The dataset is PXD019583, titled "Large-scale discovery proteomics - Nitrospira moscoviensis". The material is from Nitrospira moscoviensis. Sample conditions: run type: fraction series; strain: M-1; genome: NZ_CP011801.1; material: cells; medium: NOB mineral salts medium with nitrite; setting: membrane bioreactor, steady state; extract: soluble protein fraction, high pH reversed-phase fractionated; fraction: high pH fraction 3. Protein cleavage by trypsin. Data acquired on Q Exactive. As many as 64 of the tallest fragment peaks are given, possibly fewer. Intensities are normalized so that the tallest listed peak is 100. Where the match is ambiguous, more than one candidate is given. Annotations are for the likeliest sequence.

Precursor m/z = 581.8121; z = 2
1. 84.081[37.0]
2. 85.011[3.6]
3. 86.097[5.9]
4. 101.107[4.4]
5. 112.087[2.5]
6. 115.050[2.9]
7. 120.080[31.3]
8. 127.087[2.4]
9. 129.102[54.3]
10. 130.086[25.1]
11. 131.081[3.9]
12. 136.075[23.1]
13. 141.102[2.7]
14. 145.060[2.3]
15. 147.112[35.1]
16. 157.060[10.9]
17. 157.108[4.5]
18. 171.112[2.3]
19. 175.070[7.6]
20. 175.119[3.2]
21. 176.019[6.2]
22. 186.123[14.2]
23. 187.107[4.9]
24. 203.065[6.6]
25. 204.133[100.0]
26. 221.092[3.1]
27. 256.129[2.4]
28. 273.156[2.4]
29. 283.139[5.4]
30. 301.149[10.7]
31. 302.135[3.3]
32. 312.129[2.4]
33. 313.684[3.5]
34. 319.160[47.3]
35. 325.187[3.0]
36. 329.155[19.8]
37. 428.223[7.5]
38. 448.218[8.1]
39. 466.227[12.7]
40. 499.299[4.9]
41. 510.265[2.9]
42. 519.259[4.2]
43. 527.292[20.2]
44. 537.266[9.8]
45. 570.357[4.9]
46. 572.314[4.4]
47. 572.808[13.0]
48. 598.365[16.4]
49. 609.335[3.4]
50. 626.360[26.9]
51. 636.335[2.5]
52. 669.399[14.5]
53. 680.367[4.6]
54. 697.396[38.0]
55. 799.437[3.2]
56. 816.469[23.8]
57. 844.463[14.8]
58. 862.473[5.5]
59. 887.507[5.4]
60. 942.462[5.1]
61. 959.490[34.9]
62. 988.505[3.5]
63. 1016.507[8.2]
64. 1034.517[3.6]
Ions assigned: y1 = 147.112, y2 = 204.133, y3 = 319.160, y4 = 466.227, y5 = 537.266, y6 = 636.335, b3 = 329.155, b4 = 428.223, b5 = 527.292, b6 = 626.360, b6^2 = 313.684, b7 = 697.396, b8 = 844.463, b9 = 959.490, b10 = 1016.507, y1-18 = 129.102, y1-17 = 130.086, y2-18 = 186.123, y2-17 = 187.107, y3-18 = 301.149, y3-17 = 302.135, y4-18 = 448.218, y10-18 = 988.505, b3-17 = 312.129, b5-17 = 510.265, b6-17 = 609.335, b7-17 = 680.367, b9-17 = 942.462, a5 = 499.299, a6 = 598.365, a7 = 669.399, a8 = 816.469, p-18^2 = 572.808, internal VA = 171.112, K-17 immonium = 84.081, K immonium = 101.107, R-17 immonium = 112.087, F immonium = 120.080
Possible sequences: {"RGDVVVAFN[Deamidated]GK": "very strong"}
Mods: deamidation on N9; Theoretical neutral mass: 1161.6142 Da; Backbone bonds with an ion: 8 of 10; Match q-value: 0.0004; Protein match: Putative periplasmic serine endoprotease DegP-like (htrA, A0A0K2GGK4); Protein positions: 333-343; Order not fixed by the main ion series: R1-D3